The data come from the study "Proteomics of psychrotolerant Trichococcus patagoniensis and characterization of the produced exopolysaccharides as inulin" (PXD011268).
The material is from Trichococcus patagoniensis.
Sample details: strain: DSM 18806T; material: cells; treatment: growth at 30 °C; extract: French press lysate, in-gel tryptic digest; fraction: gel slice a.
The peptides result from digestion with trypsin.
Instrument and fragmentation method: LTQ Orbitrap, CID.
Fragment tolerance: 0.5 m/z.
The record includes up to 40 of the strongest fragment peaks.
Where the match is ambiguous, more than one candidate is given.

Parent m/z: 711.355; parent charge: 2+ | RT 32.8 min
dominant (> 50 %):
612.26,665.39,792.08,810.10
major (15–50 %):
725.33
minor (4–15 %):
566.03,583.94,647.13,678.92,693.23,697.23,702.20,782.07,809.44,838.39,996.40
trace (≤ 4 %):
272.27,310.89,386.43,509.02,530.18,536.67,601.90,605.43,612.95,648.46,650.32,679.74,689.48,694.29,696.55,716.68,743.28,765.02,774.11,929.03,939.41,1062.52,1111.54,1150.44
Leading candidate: YFDGTLIPENPR 0.99
Elemental formula: C65H96N16O20 | Intensity explained: 39% | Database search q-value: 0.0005 | Source protein: Alanine--tRNA ligase (alaS, A0A2T5IR94) | Protein's organism: Trichococcus patagoniensis | Neutral mass: 1420.695 Da | Stretches of unproven order: Y1-F2, P8-N10, P11-R12
Explained peaks: 566.03 -> b5-H2O+; 612.26 -> y5+; 697.23 -> b6+; 702.20 -> precursor-H2O++; 725.33 -> y6+; 838.39 -> y7+; 939.41 -> y8+; 996.40 -> y9+; 1111.54 -> y10+; 1150.44 -> b10+